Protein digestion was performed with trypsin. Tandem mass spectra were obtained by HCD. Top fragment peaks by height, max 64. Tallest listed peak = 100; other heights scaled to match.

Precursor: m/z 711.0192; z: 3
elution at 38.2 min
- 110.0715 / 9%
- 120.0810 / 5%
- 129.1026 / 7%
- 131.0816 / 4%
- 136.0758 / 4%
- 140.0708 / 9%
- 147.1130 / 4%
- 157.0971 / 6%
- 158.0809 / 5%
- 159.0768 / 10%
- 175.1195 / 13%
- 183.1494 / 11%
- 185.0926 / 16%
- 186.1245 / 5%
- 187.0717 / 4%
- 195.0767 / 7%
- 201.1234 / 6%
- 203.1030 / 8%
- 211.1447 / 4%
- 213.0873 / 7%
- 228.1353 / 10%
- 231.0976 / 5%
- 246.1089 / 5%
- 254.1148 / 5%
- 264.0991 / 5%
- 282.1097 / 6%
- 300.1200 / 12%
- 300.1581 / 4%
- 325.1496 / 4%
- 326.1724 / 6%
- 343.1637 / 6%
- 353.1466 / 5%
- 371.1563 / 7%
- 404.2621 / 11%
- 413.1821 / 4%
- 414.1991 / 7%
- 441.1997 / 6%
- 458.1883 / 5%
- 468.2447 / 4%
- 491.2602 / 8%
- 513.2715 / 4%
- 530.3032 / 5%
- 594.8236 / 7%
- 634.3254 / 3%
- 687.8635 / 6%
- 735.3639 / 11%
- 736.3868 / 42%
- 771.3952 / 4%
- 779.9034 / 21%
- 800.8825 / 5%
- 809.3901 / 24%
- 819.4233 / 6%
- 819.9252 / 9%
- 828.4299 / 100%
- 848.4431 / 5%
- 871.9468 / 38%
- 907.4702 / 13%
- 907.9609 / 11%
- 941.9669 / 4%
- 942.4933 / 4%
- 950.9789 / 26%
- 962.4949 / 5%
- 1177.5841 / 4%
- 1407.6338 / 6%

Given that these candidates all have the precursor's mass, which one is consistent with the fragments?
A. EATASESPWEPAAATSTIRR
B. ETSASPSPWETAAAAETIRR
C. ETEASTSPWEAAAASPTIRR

Chosen: B (ETSASPSPWETAAAAETIRR).

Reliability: 99%
Peak identities:
y1 +R	175.1195
y10++	530.3032
y11++ +E	594.8236
y12++ +W	687.8635
y13++ +P	736.3868
y14++ +S	779.9034
y15++ +P	828.4299
y16++ +S	871.9468
y17++ +A	907.4702
y18++ +S	950.9789
y18+++	634.3254
b2 +ET	231.0976
y14-NH3++	771.3952
y15-H2O++	819.4233
y15-NH3++	819.9252
y18-H2O++	941.9669
b2-H2O	213.0873
b3-H2O	300.1200
b4-H2O	371.1563
b5-H2O	458.1883
a2	203.1030
internal-SA-CO	131.0816
internal-SP-CO	157.0971
internal-SA	159.0768
internal-SP	185.0926
internal-SAS	246.1089
internal-SASP	343.1637
internal-PWE	413.1821